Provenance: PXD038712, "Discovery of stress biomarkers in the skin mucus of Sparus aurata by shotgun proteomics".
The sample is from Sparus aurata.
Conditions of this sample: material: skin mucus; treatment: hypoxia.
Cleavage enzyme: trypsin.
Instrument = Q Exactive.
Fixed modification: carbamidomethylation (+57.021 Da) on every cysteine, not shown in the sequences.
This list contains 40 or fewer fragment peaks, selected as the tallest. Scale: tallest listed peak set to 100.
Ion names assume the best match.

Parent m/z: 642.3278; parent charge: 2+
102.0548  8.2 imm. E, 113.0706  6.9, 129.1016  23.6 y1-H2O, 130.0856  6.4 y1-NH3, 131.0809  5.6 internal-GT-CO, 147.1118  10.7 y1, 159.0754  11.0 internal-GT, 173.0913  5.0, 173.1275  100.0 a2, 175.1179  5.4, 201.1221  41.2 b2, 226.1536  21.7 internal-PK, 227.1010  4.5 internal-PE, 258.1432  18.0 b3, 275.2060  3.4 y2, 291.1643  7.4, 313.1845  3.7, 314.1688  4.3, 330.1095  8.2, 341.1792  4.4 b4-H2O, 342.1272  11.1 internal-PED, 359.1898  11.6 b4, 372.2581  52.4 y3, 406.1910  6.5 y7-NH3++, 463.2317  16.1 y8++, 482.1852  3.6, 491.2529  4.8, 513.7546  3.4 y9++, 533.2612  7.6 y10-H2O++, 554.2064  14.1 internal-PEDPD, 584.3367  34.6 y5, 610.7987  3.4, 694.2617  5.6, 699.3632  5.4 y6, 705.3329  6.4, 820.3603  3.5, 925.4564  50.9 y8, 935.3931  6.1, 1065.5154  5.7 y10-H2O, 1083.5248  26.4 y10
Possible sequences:
  SIGTPEDPDPKK (prob. 99%)
Precursor mass error: +0.4 ppm
Intensity explained: 87%
From protein: Calpain 12 (capn12, A0A671VZW4)
Residues the ladder does not order: S1-I2, P5-E6, P8-D9